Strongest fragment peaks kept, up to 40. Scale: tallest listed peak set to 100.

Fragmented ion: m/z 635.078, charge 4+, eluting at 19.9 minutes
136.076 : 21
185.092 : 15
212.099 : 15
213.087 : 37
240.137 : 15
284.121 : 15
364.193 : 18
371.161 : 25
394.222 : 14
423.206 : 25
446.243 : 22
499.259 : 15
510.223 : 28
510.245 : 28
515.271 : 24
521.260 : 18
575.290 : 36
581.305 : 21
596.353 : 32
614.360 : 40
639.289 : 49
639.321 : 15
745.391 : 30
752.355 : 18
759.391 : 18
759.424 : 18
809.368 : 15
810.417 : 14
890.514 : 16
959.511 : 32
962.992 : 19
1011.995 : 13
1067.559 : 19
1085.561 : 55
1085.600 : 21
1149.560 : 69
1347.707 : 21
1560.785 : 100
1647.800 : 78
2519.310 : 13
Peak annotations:
136.076  immonium Y
185.092  internal SP
212.099  y3++
213.087  internal PD
240.137  internal PAA
284.121  internal PDA
371.161  internal SPDA
423.206  y3
446.243  y4-CH4SO
510.223  y4
515.271  b6
575.290  y11++
596.353  b7-H2O
614.360  b7
639.289  y5
639.321  y12++
745.391  y7-CH4SO
752.355  y6
759.391  b8-H2O
809.368  y7
890.514  b9
959.511  b10-H2O
1011.995  y19++
1085.561  y11-CH4SO
1149.560  y11
1560.785  y15
1647.800  y16
Putative peptide: GATTALVYLSPDAKPAATGLESTM(ox)R 90%
Modified residues: oxidation on M24
Calculated monoisotopic mass: 2536.2843 Da
Intensity explained: 78%
Bonds covered: 11 of 24
Stretches of unproven order: G1-L6, Y8-L9, P11-A13, P15-T18, T23-R25

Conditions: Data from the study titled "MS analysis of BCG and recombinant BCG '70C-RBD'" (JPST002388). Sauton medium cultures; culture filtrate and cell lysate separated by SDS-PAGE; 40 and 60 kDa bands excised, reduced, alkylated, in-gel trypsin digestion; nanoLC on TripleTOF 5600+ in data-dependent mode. Sample conditions: organism: Mycobacterium bovis BCG; medium: Sauton medium; extract: SDS-PAGE gel band, in-gel trypsin digest. For digestion, trypsin was used. Note that the instrument was TripleTOF 5600.